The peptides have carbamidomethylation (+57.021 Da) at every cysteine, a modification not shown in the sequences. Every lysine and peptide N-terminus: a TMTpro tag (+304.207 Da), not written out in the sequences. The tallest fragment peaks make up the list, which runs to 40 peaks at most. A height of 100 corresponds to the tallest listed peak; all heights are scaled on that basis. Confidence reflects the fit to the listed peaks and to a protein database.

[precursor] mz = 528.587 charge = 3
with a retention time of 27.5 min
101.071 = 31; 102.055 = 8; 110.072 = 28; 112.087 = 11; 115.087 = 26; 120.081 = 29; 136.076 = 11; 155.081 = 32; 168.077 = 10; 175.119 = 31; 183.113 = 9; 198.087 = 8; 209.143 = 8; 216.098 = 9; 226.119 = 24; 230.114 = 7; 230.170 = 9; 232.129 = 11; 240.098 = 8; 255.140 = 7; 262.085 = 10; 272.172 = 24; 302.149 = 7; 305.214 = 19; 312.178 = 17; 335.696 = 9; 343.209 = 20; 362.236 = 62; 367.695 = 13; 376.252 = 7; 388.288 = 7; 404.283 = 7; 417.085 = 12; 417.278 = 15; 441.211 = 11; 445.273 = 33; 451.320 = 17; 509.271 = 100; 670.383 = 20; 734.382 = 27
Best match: GM(ox)PQM(ox)NTQQVN (prob. 0.90)
Modifications: oxidation on M2 and oxidation on M5
Molecular formula: C57[13C]7H107N17[15N]2O23S2
Intensity explained: 40%
Source protein: Caprin-1 (CAPRIN1, Q14444)
Position in protein: 699-709
Residues whose order the peaks leave open: P3-Q4, M5-Q9, V10-N11
Explained peaks: 232.129 y2; 362.236 b1; 509.271 b2; 734.382 b4; 445.273 b2-CH4SO; 670.383 b4-CH4SO; 101.071 immonium Q; 305.214 tag ion

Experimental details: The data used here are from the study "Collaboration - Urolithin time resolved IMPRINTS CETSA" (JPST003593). The biological source of the sample is Homo sapiens. Experimental condition: strain: HEK293; material: cells; fraction: 8. Proteins were cut into peptides with trypsin. Instrument: Q Exactive (fragmentation by HCD).